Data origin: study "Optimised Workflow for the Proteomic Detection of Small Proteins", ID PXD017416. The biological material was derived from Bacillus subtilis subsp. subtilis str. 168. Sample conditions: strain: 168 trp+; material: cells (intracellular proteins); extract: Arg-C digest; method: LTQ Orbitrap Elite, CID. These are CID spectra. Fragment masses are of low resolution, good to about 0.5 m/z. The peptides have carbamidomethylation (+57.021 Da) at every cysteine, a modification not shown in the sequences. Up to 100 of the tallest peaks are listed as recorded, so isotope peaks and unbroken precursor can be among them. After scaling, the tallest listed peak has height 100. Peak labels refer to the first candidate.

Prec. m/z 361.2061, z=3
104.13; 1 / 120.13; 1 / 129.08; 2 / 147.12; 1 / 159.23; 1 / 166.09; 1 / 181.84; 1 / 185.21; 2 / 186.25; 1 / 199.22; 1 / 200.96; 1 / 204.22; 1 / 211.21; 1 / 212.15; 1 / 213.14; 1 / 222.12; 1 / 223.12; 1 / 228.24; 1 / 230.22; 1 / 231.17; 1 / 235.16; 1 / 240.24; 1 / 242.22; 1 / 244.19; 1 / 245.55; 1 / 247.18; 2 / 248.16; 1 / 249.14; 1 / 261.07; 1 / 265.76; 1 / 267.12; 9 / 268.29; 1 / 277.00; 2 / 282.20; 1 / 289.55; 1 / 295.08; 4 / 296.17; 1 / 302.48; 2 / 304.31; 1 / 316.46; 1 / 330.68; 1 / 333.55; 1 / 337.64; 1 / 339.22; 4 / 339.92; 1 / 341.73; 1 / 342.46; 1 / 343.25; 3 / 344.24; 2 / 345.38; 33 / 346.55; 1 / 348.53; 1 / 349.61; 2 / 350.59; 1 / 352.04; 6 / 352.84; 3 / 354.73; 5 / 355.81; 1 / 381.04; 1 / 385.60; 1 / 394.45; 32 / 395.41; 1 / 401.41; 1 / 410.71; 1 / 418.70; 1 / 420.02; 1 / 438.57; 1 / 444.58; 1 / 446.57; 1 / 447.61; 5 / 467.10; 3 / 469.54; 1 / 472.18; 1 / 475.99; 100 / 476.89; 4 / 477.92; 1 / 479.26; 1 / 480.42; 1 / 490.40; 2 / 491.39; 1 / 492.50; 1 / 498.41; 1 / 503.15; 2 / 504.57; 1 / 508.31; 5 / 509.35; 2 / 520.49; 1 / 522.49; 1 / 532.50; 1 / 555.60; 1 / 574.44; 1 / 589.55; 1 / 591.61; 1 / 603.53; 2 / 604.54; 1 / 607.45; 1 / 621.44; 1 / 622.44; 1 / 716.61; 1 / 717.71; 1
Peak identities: y8^2 = 394.45; y9^2 +Y = 475.99; b2 +MY = 295.08; y4-NH3 = 345.38; y9-H2O^2 = 467.10; a2 = 267.12
Possible identities:
1) MYAIIKTGGK	good, 90%
Modifications: none | Formula: C49H84N12O13S | Mass error: -3.4 ppm | Species: Bacillus subtilis | Neutral mass: 1080.596 Da